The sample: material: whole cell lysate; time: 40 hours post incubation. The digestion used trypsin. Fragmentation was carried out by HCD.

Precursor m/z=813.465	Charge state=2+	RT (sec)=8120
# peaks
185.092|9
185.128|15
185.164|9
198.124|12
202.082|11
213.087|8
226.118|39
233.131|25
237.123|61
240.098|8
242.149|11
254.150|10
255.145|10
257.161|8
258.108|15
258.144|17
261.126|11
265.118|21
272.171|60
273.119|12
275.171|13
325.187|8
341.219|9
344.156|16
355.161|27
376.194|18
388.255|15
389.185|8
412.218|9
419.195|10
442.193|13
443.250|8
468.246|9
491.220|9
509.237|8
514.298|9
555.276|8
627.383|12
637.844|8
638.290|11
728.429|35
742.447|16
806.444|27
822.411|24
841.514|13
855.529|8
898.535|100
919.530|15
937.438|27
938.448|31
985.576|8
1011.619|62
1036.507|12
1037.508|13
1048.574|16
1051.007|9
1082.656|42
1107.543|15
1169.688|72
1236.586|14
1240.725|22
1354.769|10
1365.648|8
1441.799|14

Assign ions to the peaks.
185.13 (b2); 202.08 (internal-SN); 242.15 (internal-ALG); 254.15 (b3-H2O); 255.15 (y2-NH3); 272.17 (y2); 273.12 (internal-ASN); 344.16 (internal-ASNA); 514.30 (y4); 627.38 (y5); 728.43 (y6); 841.51 (y7); 898.54 (y8); 1011.62 (y9); 1082.66 (y10); 1169.69 (y11); 1240.73 (y12); 1441.80 (y14)

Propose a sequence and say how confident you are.
IASNASALGITIIEPR
Estimated confidence: secure
Another precursor seems to contribute: M(ox)LQEAVDALFDNSR/2 at m/z 812.88, with 261.13 (b2); 376.19 (y3); 389.19 (b3); 491.22 (y4); 638.29 (y5); 822.41 (y7); 937.44 (y8); 1036.51 (y9); 1107.54 (y10); 1236.59 (y11)